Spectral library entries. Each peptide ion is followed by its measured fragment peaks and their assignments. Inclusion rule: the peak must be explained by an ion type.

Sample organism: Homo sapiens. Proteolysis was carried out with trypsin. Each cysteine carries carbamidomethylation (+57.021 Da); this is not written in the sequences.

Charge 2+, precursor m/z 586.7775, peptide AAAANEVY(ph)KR
214.1209 52 b(3)
436.1883 53 y(6)-NH3++
515.7319 100 y(8)++
528.2410 40 b(6)
542.7443 36 y(9)-NH3++
551.2604 27 y(9)++
578.2675 58 precursor-NH3++
645.3120 28 y(4)
774.3526 58 y(5)
871.3813 22 y(6)-NH3
888.3995 62 y(6)
959.4385 19 y(7)
1030.4668 61 y(8)
1084.4821 18 y(9)-NH3
Reliability: confident

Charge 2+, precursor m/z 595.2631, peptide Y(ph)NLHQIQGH
341.1550 54 y(3)
358.0783 63 b(2)
360.1809 29 y(6)++
471.1649 23 b(3)
565.2679 42 y(5)-NH3
580.2233 28 a(4)
582.2978 38 y(5)
586.2599 45 precursor-H2O++
586.7480 58 precursor-NH3++
590.2062 31 b(4)-H2O
608.2237 69 b(4)
702.3348 27 y(6)-NH3
719.3529 39 y(6)
736.2815 66 b(5)
832.4410 26 y(7)
849.3649 53 b(6)
977.4227 62 b(7)
1034.4407 100 b(8)
Reliability: confident

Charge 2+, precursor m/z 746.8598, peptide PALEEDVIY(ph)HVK
246.1765 19 y(2)
374.1194 20 internal-EED
494.1801 23 internal-IY(ph)H
540.2699 28 b(5)
597.7578 19 y(9)-NH3++
624.2678 19 b(10)++
626.2784 43 y(4)
655.2848 31 b(6)
662.8051 26 y(10)++
697.8722 17 precursor-H3PO4++
698.3444 19 y(11)++
737.8513 21 precursor-H2O++
738.3488 22 precursor-NH3++
739.3603 100 y(5)
838.4229 37 y(6)
953.4499 50 y(7)
1193.5238 29 y(9)-H2O
1211.5398 25 y(9)
Reliability: confident